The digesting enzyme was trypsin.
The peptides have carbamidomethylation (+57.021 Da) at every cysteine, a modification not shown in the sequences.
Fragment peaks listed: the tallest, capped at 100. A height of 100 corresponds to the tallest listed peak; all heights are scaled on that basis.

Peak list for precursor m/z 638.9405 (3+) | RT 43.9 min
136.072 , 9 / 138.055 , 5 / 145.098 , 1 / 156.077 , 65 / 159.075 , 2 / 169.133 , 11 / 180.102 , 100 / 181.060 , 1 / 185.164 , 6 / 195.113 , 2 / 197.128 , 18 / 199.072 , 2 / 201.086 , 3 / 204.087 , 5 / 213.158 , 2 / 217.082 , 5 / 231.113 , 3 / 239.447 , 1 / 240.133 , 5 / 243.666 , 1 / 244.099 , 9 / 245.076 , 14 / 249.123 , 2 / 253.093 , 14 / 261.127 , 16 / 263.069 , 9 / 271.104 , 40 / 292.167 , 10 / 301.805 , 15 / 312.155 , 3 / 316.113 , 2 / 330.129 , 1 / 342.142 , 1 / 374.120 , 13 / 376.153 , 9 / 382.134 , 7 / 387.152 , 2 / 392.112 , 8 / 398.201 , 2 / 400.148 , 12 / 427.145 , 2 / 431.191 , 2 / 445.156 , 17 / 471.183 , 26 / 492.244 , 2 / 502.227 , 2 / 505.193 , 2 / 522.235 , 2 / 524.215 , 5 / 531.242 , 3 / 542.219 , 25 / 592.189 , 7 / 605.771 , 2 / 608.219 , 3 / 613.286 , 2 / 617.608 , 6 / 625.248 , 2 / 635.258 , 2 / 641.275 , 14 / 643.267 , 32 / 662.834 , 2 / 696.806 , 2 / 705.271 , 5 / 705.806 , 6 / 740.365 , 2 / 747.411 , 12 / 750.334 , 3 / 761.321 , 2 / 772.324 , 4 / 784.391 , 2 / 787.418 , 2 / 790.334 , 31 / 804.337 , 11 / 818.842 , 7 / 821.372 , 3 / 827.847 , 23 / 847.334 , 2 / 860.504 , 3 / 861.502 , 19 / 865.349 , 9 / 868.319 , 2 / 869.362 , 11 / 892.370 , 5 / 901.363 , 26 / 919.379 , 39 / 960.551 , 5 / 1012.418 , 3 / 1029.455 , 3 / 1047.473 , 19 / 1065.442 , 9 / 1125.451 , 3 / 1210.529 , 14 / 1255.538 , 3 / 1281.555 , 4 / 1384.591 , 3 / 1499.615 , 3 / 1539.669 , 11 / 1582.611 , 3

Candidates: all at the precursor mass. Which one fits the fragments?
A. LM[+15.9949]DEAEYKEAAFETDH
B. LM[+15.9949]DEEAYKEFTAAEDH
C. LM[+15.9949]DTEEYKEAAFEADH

Selected: B, LM[+15.9949]DEEAYKEFTAAEDH.

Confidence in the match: very high, 99%
Fragment ions:
156.077	y1
271.104	y2
919.379	y8
643.267	y6
790.334	y7
471.183	y4
901.363	y15^2
542.219	y5
827.847	y14^2
1047.473	y9
197.128	b2-64
445.156	int DEEA
261.127	b2
1210.529	y10
245.076	int DE
253.093	y2-18
641.275	b6-64
374.120	int DEE
400.148	y3
869.362	y15-64^2
1539.669	y13
804.337	b7-64
292.167	int YK
263.069	int M[+15.9949]D
376.153	b3
392.112	int M[+15.9949]DE
382.134	y3-18
818.842	y14-18^2
705.806	y12^2
617.608	precursor-64^3
217.082	int DE-28
705.271	b6
772.324	y7-18
312.155	b3-64
1029.455	y9-18
231.113	int FT-18
201.086	int EA
505.193	b4
696.806	y12-18^2
761.321	y13-18^2
316.113	int AED
249.123	int FT
605.771	y10^2
492.244	int EAYK
387.152	int AAED
330.129	int EEA